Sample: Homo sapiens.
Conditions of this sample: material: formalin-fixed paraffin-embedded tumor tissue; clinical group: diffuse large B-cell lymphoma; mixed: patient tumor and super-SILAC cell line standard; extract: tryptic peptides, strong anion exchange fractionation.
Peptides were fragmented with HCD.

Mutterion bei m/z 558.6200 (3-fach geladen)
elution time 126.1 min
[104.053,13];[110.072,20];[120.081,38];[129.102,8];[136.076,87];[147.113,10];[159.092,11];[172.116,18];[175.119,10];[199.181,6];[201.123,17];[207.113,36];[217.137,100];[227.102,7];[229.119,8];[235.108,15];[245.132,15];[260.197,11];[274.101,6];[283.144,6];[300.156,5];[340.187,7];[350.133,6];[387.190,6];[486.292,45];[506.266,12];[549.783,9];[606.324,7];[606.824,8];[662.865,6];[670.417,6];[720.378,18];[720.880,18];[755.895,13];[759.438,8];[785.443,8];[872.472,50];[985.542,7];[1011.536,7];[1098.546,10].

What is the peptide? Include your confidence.
YADLLSHDQLLTER
Probability correct: 99%
Other possibilities: -

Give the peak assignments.
  110.072 imm H
  136.076 imm Y
  175.119 y1
  207.113 a2
  235.108 b2
  300.156 internal-ADL
  350.133 b3
  506.266 y8 2+
  549.783 y9 2+
  606.324 y10 2+
  606.824 y10 2+ isotope
  662.865 y11 2+
  720.378 y12 2+
  720.880 y12 2+ isotope
  755.895 y13 2+
  759.438 y6
  1011.536 y8
  1098.546 y9

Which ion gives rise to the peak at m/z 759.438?
m/z 759.438 is assigned as y6, that is, the last 6 residues (QLLTER), charge 1+.

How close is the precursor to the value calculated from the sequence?
Computed m/z 558.6213, giving -2.3 ppm error.

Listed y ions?
y1, y6, y8, y9, y10, y11, y12 and y13.